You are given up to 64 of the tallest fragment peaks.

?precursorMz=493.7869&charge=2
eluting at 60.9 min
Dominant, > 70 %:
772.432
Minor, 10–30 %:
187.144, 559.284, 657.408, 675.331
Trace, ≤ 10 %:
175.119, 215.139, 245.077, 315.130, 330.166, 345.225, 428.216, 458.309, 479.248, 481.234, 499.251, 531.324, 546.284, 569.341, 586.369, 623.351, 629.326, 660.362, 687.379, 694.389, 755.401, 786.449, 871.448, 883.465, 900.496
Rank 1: TLDAQLAVR
Probability: 0.99
PTMs: none
Elemental formula: C42H75N13O14
Calculated mass: 985.5556 Da
Precursor mass error: +3.6 ppm
Matched intensity: 68%
Backbone bonds with an ion: 6 of 8
Order taken from the database: T1-L2, A7-V8
What each peak is:
175.119: y1
187.144: a2
215.139: b2
315.130: internal DAQ
330.166: b3
345.225: y3
428.216: internal LDAQ
458.309: y4
569.341: y5-NH3
586.369: y5
657.408: y6
755.401: y7-NH3
772.432: y7

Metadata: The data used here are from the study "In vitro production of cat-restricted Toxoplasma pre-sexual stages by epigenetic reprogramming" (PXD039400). The study's record names Homo sapiens and Toxoplasma gondii RH. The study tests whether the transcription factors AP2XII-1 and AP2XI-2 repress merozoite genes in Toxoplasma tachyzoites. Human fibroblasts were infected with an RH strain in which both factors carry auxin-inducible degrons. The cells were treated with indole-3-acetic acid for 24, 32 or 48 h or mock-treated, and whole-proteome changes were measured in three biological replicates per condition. The proteins were cleaved with trypsin. Tandem mass spectra were obtained on Q Exactive HF.